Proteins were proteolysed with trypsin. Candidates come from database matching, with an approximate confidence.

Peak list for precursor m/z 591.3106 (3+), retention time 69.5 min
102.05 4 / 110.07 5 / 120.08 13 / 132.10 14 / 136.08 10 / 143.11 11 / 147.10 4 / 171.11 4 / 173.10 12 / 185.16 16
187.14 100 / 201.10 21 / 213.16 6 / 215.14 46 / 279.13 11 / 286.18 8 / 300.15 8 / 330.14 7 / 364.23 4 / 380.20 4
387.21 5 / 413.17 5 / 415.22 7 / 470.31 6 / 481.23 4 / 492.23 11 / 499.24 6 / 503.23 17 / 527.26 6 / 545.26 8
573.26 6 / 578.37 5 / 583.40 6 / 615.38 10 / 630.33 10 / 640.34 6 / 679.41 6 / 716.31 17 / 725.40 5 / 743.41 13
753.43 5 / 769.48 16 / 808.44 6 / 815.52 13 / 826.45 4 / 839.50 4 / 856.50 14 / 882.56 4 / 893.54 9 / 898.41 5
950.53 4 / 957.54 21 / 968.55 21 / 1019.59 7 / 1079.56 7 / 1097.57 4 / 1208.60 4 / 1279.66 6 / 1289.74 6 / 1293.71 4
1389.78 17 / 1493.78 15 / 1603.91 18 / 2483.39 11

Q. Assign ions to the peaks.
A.
132.10 → y1
279.13 → y2
630.33 → y5
743.41 → y6
856.50 → y7
957.54 → y8
215.14 → b2
286.18 → b3
415.22 → b4
716.31 → b7
1279.66 → b12
1493.78 → b14
679.41 → y6-CH4SO
725.40 → y6-H2O
893.54 → y8-CH4SO
898.41 → b9-H2O
187.14 → a2
364.23 → internal LLH
102.05 → Imm-E
110.07 → Imm-H

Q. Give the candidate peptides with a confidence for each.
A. TLAEEGDVTLLHLTM[+15.9949]L [0.99]

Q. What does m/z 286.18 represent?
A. For m/z 286.18, the assignment is b3: the first 3 residues (TLA), charge 1+.

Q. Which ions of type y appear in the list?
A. y1, y2, y5, y6, y7 and y8.

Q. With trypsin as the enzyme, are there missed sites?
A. Zero.